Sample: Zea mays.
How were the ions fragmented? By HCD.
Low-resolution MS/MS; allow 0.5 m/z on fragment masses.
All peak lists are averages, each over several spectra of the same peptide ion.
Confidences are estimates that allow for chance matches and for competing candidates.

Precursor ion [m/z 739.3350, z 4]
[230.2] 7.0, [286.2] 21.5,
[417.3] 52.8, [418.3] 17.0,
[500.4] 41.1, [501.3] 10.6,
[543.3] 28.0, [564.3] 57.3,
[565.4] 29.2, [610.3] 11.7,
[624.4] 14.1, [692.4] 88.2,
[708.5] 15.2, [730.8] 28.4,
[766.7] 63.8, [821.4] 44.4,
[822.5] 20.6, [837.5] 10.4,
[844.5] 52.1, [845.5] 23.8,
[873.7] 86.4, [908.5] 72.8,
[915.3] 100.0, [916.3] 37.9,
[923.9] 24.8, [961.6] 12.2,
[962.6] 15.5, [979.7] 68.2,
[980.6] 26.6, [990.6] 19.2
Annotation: 286.2 y2-NH3; 417.3 y3; 418.3 y3 isotope; 543.3 b5; 564.3 y4; 692.4 y5; 730.8 b13++; 766.7 b14++; 821.4 y6; 822.5 y6 isotope; 873.7 b16++; 908.5 y7; 923.9 b17++; 961.6 y8-H2O; 979.7 y8 or b18-H2O++
First choice: NVDDVISLNHHSEAVDTEASEQM[+15.9949]NQR
Reliability: 90%
Other possibilities: -
Calculated mass: 2953.3108 Da
Matched intensity: 62%
Cleavages seen: 10 of 25
Order not fixed by the main ion series: N1-V5, I6-E13, V15-D16, E18-A19, N24-R26